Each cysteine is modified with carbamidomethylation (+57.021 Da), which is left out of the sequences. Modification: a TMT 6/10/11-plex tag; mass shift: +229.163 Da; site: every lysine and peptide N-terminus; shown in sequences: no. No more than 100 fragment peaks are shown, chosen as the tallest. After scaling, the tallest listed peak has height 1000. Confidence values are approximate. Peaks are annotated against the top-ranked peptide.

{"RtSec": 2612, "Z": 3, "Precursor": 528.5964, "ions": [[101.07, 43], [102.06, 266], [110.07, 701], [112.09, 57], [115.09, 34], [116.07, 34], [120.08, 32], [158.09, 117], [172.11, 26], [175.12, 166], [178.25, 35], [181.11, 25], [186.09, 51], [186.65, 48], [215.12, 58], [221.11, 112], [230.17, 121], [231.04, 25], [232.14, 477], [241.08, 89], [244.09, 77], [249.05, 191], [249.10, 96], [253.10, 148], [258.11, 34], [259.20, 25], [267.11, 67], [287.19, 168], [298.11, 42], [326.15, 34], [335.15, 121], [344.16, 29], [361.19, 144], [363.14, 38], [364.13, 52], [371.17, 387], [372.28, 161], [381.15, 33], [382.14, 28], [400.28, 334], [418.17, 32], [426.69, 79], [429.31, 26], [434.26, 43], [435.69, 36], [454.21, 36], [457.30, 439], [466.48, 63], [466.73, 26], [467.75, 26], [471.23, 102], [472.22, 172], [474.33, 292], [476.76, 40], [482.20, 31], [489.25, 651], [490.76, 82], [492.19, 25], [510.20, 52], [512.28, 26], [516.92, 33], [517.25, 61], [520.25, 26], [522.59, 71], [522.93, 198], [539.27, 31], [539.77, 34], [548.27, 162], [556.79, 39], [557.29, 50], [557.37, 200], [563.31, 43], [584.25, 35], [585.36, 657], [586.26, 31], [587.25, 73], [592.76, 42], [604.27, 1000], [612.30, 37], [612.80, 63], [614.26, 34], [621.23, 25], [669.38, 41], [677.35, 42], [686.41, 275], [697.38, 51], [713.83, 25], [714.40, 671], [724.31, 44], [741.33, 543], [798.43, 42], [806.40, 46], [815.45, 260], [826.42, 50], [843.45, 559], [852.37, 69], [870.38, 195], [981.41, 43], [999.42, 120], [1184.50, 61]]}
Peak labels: y1 at 175.12 | y2 at 232.14 | y3 at 361.19 | y4 at 489.25 | y5 at 604.27 | y6 at 741.33 | y6²⁺ at 371.17 | y7 at 870.38 | y7²⁺ at 435.69 | y8 at 999.42 | y10 at 1184.50 | y10²⁺ at 592.76 | b1 at 287.19 | b2 at 400.28 | b3 at 457.30 | b4 at 585.36 | b5 at 714.40 | b6 at 843.45 | b7²⁺ at 490.76 | b8²⁺ at 548.27 | b9²⁺ at 612.30 | y1-NH3 at 158.09 | y2-NH3 at 215.12 | y3-NH3 at 344.16 | y4-H2O at 471.23 | y4-NH3 at 472.22 | y5-H2O at 586.26 | y5-NH3 at 587.25 | y6-NH3 at 724.31 | y7-H2O at 852.37 | y7-H2O²⁺ at 426.69 | y8-H2O at 981.41 | y10-NH3²⁺ at 584.25 | b5-NH3 at 697.38 | b6-NH3 at 826.42 | b8-H2O²⁺ at 539.27 | a1 at 259.20 | a2 at 372.28 | a3 at 429.31 | a4 at 557.37 | a5 at 686.41 | a6 at 815.45 | parent-H2O³⁺ at 522.59 | parent-NH3³⁺ at 522.93 | internal-GQ at 186.09 | internal-DQ at 244.09 | internal-EH-H2O at 249.10 | internal-HD at 253.10 | internal-QE at 258.11 | internal-EH at 267.11 | internal-EHD-H2O at 364.13 | internal-HDQ at 381.15 | internal-EHD at 382.14 | internal-EHDQ at 510.20 | imm Q at 101.07 | imm E at 102.06 | imm H at 110.07 | imm R-NH3 at 112.09 | tag ion at 230.17 | b8-H2O²⁺ 13C at 539.77
Potential peptides:
- GIGQEEHDQEGR 0.99
Modified residues: only the fixed ones
Elemental formula: C61[13C]4H103N20[15N]O25
Error: +8.5 ppm
Intensity explained: 84%
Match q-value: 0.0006
Protein's organism: Desulfitobacterium hafniense
Measured neutral mass: 1582.767 Da
Cleavage: one end was not made by the enzyme

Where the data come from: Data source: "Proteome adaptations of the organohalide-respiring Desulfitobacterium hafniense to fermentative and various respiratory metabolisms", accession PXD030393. The sample material stems from Desulfitobacterium hafniense DCB-2. Recorded for this sample: strain: DCB-2; material: cells; extract: OFF-Gel peptide fraction; fraction: 01. Proteins were subjected to digestion with trypsin. MS2 spectra: HCD, acquired on Orbitrap Fusion Lumos.